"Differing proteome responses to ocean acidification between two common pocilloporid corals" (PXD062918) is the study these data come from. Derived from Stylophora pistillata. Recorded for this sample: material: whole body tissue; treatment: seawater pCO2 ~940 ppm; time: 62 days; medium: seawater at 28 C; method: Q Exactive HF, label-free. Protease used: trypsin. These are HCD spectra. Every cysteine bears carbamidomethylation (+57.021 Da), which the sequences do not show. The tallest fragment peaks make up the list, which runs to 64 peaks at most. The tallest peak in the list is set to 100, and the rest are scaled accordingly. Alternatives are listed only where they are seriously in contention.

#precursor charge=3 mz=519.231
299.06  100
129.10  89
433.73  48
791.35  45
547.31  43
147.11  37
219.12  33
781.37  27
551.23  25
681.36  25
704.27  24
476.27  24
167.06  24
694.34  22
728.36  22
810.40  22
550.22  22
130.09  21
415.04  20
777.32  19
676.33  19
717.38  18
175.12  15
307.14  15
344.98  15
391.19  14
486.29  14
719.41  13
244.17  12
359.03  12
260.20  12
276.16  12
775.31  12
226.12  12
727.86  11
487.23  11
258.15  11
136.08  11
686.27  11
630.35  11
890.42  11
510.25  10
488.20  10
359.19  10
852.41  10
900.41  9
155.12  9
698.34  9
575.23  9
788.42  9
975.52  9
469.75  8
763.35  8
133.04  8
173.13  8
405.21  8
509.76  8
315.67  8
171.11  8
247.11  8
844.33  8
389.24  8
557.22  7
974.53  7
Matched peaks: {"129.10": "y1-H2O", "547.31": "y5", "147.11": "y1", "781.37": "y7", "704.27": "b6", "476.27": "y4", "694.34": "y6", "130.09": "y1-NH3", "676.33": "y6-H2O", "717.38": "y7-CH4SO", "391.19": "y7++", "276.16": "y2", "775.31": "b7", "226.12": "b2-H2O", "258.15": "y2-H2O", "686.27": "b6-H2O", "488.20": "b4", "359.19": "y7-CH4SO++", "852.41": "y8", "575.23": "b5", "788.42": "y8-CH4SO", "844.33": "b8-H2O", "389.24": "y3", "557.22": "b5-H2O"}
Proposed peptides:
#1 DKEDSEASM[Oxidation]ASLEK 99%
PTMs: oxidation on M9; Protein: Ankyrin-3 (Ank3, A0A2B4SBY2); Residues: 1438-1451; Protein's organism: Stylophora pistillata; Precursor neutral mass: 1554.671 Da; Residues the ladder does not order: D1-D4